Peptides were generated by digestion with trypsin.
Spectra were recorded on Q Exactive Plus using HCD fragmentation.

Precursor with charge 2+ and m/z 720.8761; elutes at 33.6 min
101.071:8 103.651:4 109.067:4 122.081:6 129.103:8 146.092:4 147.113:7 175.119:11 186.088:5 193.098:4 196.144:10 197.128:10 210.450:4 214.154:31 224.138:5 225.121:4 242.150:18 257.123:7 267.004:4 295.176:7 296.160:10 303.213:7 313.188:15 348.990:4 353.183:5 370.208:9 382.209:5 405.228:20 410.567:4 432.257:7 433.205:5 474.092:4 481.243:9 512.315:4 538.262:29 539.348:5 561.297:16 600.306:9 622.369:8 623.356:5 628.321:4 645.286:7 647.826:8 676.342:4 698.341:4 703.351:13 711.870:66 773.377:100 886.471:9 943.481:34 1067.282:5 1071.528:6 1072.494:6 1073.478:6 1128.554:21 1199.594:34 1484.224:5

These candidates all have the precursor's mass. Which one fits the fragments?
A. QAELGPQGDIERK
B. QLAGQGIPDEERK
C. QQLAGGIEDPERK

It is B, QLAGQGIPDEERK. Count the b and y ions that match: 4 for A, 15 for B and 10 for C.

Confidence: 99%
Ion assignments:
a1 101.071
y1-H2O 129.103
y1 147.113
int(GQ) 186.088
a2 214.154
b2-H2O 224.138
b2-NH3 225.121
b2 242.150
int(AGQ) 257.123
b3-H2O 295.176
b3-NH3 296.160
y2 303.213
b3 313.188
b4-NH3 353.183
b4 370.208
y3 432.257
b5-NH3 481.243
b6-NH3 538.262
y4 561.297
y11++ 600.306
b12++ 647.826
parent-H2O++ 711.870
y6 773.377
y7 886.471
y8 943.481
y9 1071.528
y10 1128.554
y11 1199.594